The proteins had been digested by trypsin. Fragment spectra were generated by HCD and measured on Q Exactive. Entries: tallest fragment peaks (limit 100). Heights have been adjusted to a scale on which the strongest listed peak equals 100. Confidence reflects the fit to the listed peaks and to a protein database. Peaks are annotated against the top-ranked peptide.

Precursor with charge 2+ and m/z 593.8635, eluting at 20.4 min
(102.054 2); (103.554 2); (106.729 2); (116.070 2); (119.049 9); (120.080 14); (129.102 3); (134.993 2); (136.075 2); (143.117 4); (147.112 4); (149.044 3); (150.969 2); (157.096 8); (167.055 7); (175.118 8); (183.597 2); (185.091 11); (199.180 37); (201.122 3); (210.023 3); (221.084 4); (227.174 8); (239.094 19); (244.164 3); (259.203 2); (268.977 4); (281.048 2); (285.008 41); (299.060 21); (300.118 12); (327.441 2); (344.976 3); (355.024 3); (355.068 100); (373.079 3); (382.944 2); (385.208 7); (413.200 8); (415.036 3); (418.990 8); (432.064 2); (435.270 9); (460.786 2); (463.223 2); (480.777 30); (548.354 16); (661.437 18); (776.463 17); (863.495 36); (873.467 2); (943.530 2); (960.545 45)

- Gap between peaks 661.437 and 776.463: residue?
  Measured gap 115.026 versus residue mass 115.027: a match to aspartate (D).

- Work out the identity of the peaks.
  imm(F) 120.080, int PS-CO 157.096, y1 175.118, int PS 185.091, a2 199.180, b2 227.174, int PSD 300.118, int LPSD 413.200, y3 435.270, y8++ 480.777, y4 548.354, y5 661.437, y6 776.463, y7 863.495, y8 960.545

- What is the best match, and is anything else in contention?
  LLPSDIIFLR (prob. 0.99)